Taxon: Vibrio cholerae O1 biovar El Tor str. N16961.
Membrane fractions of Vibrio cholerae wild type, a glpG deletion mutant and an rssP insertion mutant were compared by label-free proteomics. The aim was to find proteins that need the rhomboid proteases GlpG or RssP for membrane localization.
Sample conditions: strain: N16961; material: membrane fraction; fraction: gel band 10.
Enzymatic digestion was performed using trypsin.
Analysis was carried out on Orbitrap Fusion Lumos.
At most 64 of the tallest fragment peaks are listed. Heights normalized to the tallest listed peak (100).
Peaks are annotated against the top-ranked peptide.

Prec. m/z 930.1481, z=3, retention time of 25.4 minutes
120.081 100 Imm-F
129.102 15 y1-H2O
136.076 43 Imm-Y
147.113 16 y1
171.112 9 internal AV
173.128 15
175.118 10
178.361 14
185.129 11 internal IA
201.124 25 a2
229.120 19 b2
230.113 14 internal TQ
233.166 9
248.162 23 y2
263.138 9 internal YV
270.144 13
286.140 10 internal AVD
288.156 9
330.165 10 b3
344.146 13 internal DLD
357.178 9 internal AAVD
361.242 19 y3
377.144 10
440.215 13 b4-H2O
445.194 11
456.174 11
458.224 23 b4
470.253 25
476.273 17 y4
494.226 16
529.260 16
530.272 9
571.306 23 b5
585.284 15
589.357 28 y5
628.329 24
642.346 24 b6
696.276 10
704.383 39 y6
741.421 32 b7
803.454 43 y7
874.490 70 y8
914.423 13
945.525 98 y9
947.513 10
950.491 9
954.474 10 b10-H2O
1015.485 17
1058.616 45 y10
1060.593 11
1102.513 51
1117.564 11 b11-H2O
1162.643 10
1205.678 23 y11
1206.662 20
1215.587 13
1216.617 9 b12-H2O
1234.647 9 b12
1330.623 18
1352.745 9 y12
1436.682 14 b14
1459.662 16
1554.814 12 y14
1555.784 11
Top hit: LDTQIAVSGSYVSDFFIAAVDLDLTK, 0.99
Chemical formula: C127H198N28O42 | Intensity explained: 68% | Bond coverage: 19 of 25 | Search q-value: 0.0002 | From protein: TraF protein (VC_A0738, Q9KLK5) | Measured neutral mass: 2787.422 Da